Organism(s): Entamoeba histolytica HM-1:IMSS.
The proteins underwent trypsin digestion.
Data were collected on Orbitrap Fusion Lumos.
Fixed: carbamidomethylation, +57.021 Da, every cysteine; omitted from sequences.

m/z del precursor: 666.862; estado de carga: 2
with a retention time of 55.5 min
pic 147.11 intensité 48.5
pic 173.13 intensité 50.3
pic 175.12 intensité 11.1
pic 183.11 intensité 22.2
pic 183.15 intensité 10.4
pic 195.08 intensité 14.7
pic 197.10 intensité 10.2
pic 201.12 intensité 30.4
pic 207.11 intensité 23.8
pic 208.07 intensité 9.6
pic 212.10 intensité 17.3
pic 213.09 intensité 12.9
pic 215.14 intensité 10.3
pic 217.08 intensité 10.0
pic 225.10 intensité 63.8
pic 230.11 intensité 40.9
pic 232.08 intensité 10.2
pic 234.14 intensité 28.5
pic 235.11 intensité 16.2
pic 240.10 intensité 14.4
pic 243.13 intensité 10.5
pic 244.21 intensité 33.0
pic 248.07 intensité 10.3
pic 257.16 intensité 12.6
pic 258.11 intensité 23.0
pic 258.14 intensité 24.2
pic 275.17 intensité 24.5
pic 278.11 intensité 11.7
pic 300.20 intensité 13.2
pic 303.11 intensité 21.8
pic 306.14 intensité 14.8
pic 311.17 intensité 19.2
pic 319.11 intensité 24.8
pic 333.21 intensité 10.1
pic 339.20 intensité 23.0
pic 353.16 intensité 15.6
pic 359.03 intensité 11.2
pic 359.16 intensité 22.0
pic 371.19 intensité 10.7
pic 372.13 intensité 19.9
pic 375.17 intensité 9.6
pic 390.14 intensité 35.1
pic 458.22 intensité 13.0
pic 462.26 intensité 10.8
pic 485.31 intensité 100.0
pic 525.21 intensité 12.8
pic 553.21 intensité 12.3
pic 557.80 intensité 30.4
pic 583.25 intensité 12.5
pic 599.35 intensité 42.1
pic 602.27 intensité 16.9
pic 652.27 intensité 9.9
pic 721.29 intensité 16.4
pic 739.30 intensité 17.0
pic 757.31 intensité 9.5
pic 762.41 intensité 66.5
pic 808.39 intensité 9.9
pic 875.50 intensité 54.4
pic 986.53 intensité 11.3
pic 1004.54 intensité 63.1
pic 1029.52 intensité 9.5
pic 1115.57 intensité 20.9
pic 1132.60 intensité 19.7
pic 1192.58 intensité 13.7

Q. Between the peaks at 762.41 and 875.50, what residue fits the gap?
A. Subtraction gives 113.09, which matches the residue mass of leucine or isoleucine (L/I) (113.08).

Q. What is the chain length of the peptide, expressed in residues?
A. It has 11 residues.

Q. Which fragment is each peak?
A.
m/z 147.11: y1
m/z 173.13: a2
m/z 183.11: b2-H2O
m/z 201.12: b2
m/z 212.10: internal NP
m/z 215.14: internal EL-CO
m/z 230.11: internal TQ
m/z 240.10: internal QE-H2O
m/z 243.13: internal EL
m/z 257.16: y2-H2O
m/z 258.11: internal QE
m/z 258.14: y2-NH3
m/z 275.17: y2
m/z 278.11: internal YN
m/z 311.17: b3-H2O
m/z 339.20: internal PLQ
m/z 359.16: internal TQE
m/z 371.19: internal QEL
m/z 375.17: internal YNP
m/z 458.22: b4
m/z 485.31: y4
m/z 557.80: y9-H2O^2
m/z 599.35: y5
m/z 762.41: y6
m/z 875.50: y7
m/z 986.53: y8-H2O
m/z 1004.54: y8
m/z 1115.57: y9-NH3
m/z 1132.60: y9

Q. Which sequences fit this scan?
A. VTQELYNPLQK, probability 0.99

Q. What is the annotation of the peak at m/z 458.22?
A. The peak at m/z 458.22 is assigned to b4, which represents the first 4 residues (VTQE), charge 1+.